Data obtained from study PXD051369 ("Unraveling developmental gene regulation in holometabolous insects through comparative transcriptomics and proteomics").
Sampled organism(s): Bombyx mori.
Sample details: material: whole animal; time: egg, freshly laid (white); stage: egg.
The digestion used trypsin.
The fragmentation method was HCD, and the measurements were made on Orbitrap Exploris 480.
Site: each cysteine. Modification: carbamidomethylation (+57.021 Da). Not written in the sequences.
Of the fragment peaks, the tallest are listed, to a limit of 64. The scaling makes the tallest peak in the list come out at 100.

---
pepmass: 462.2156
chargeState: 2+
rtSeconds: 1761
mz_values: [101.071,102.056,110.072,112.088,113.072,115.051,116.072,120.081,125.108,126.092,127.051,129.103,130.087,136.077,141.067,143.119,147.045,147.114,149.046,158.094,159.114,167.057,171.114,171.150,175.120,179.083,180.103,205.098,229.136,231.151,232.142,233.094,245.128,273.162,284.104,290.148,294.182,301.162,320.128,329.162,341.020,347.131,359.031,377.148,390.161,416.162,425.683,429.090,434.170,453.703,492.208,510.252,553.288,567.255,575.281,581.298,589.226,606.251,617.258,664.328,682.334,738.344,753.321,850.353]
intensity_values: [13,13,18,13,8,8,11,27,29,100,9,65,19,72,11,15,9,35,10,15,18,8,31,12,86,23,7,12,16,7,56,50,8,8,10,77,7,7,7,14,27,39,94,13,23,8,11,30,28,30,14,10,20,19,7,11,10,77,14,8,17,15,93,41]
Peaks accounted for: y1 +R (175.120) | y2 +D (290.148) | y4 +SD (492.208) | y5 +N (606.251) | y6 +F (753.321) | b1 +(+42.01)-K (171.114) | y1-NH3 (158.094) | y5-NH3 (589.226) | b5-NH3 (617.258) | a1 (143.119) | parent-NH3++ (453.703) | imm R-NH3 (112.088) | imm F (120.081)
Potential peptides:
- (+42.01)-KFNSDDR, 85%
Modifications: acetylation on the N-terminus; Elemental formula: C38H58N12O15; Theoretical neutral mass: 922.4145 Da; Share of listed intensity explained: 31%; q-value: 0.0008; Precursor neutral mass: 922.417 Da